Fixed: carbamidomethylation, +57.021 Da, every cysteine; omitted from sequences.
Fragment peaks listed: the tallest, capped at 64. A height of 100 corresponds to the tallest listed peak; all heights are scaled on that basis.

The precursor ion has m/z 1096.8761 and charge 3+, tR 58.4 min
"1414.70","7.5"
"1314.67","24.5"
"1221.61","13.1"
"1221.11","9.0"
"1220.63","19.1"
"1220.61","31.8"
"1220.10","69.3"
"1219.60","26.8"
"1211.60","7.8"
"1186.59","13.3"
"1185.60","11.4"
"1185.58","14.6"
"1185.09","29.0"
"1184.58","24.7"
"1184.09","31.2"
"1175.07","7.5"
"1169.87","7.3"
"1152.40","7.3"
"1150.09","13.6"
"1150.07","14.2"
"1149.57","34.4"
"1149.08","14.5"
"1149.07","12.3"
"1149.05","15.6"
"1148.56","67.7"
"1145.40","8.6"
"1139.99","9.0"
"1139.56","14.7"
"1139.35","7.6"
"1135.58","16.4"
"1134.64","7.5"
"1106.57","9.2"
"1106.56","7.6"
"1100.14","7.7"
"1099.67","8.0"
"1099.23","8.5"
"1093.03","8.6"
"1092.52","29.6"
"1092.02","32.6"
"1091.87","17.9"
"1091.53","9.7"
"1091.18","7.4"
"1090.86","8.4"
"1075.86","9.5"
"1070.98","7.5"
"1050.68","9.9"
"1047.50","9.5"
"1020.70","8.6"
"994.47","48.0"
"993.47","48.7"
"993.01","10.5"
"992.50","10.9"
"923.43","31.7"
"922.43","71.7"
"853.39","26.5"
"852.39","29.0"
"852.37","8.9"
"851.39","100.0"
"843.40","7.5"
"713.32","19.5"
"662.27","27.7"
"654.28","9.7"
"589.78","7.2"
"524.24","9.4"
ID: GAWFEAGDSVDGLKLGFITM[Oxidation]AIAAPTEYWR, probability 90%
Chemical formula: C152H222N36O44S
Calculated monoisotopic mass: 3287.5961 Da
Precursor error: +3.1 ppm
Backbone bonds with an ion: 9 of 29
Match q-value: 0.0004
Neutral mass: 3287.606 Da
Order taken from the database: G1-A6, G7-L13, K14-G16, F17-M20, P25-E27, Y28-R30
Fragment annotation: 524.24 -> y3; 589.78 -> y10 2+; 662.27 -> b6; 843.40 -> y14 2+; 851.39 -> y6; 852.37 -> y6 iso1; 922.43 -> y7; 923.43 -> y7 iso1; 993.01 -> y17 2+; 993.47 -> y8; 1047.50 -> b20-H2O 2+; 1090.86 -> precursor-H2O 3+; 1092.02 -> b21 2+; 1106.57 -> y9; 1135.58 -> y20 2+ or b11; 1139.56 -> b22-H2O 2+; 1148.56 -> b22 2+; 1175.07 -> b23-H2O 2+; 1184.09 -> b23 2+; 1220.10 -> b24 2+

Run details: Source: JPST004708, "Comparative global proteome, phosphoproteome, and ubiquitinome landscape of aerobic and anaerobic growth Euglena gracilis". Organism of origin: Euglena gracilis. Sample conditions: strain: NIES-48; material: cells; treatment: aerobic; medium: nitrogen-free modified Cramer-Myers medium pH 3.5; extract: K-epsilon-GG ubiquitin remnant peptide enrichment; method: timsTOF HT, 60 min gradient, DDA. Protein digestion was performed with trypsin. Fragments were measured at unit resolution, so match them within 0.5 m/z.